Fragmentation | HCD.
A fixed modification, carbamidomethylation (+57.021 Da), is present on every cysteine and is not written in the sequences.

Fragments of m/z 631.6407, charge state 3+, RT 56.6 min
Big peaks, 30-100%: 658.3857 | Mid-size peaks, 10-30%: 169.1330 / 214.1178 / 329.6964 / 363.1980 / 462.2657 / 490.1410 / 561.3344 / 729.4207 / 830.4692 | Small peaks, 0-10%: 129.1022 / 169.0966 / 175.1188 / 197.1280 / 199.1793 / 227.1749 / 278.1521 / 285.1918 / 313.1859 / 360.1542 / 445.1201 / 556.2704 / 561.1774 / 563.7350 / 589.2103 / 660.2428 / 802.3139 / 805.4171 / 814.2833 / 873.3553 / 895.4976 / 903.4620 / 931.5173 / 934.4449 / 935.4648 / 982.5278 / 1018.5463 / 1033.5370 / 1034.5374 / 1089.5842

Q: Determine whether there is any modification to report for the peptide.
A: The answer is no.

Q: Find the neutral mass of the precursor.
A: 1891.900 Da, calculated as (m/z − 1.00728) × 3.

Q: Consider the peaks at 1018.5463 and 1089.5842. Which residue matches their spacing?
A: Gap of 71.0379 observed, consistent with residue mass 71.0371 for alanine (A).

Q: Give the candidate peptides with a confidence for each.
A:
* VVCGDLCASTTAPVVSTR | 99%

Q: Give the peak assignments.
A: 658.3857 y6, 462.2657 y4, 329.6964 y6++, 729.4207 y7, 561.3344 y5, 830.4692 y8, 363.1980 y3, 169.1330 internal-PV-CO, 197.1280 internal-PV, 931.5173 y9, 1018.5463 y10, 1089.5842 y11, 175.1188 y1, 169.0966 internal-AP